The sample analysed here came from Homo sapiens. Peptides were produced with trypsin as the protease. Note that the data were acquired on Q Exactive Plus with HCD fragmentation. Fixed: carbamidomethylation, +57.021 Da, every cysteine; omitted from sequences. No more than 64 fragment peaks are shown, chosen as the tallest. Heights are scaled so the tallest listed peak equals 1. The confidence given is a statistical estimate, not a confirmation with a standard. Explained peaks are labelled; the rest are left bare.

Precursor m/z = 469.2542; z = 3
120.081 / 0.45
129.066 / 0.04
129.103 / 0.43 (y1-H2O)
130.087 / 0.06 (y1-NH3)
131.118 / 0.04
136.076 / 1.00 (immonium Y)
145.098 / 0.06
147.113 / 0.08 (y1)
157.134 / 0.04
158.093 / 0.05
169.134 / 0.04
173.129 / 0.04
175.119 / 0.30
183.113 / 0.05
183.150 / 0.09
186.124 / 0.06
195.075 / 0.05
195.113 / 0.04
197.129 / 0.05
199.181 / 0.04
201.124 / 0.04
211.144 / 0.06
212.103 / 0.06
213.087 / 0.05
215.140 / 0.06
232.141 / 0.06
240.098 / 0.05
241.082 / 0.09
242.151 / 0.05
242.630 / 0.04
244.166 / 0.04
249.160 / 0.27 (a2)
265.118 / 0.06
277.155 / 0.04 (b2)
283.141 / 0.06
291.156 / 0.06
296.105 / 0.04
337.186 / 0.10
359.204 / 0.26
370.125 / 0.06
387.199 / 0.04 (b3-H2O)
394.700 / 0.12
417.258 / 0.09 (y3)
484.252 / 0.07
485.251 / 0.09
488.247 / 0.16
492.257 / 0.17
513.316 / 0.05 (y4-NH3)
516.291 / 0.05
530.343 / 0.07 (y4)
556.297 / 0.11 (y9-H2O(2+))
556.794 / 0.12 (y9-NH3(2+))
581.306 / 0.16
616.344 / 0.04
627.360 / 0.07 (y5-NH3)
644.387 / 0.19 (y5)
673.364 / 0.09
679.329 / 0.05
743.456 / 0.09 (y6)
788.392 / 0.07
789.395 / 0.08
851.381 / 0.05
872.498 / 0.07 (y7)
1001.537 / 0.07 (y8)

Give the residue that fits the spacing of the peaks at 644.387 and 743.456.
The distance between the peaks is 99.069, which fits the residue mass of valine (V), 99.068.

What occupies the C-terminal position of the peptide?
Residue: lysine (K).

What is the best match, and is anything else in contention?
YLQEEVNINRK
How sure: confident

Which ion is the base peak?
It is immonium Y at m/z 136.076: the immonium ion of tyrosine.

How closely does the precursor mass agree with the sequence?
theoretical_mz=469.2527; error=+3.3 ppm.